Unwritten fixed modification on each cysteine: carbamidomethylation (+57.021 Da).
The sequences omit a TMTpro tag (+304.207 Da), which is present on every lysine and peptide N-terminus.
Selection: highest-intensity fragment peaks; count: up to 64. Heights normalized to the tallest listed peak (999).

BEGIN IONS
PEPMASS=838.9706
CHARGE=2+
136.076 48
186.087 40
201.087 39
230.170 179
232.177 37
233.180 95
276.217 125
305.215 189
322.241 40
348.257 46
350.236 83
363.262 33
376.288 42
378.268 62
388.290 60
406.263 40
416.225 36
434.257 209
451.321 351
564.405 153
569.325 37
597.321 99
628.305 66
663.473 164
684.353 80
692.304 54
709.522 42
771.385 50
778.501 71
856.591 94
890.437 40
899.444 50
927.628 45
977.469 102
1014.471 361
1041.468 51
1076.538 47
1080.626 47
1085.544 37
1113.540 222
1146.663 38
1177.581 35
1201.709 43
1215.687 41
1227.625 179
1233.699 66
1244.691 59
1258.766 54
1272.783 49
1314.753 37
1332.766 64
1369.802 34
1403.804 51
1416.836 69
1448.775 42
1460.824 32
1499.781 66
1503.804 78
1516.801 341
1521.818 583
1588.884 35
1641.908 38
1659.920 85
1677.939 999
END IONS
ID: EYSSQDVIK
Confidence: very strong, 99%
Molecular formula: C62[13C]14H123N13[15N]4O24; Backbone bonds with an ion: 8 of 8; Protein match: WD repeat-containing protein 1 (WDR1, A0A9F3QVT1); Location: 404-412; Taxon: Python bivittatus; Precursor neutral mass: 1675.927 Da
Peak assignments: 1014.471 is b6; 451.321 is y1; 1113.540 is b7; 434.257 is b1; 305.215 is whole tag; 663.473 is y3; 564.405 is y2; 597.321 is b2; 684.353 is b3; 778.501 is y4; 899.444 is b5; 771.385 is b4; 136.076 is imm(Y); 1080.626 is y7; 406.263 is a1; 569.325 is a2; 1085.544 is a7

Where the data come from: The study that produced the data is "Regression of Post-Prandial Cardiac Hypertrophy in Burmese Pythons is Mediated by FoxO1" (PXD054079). Organism: Python bivittatus. Conditions of this sample: material: heart ventricle tissue; mixed: pooled feeding timepoints (TMT multiplex). Proteolysis: trypsin. The peptides were measured on Q Exactive HF-X. Multiply charged fragments may be listed at their singly charged m/z, since the data were charge-deconvoluted.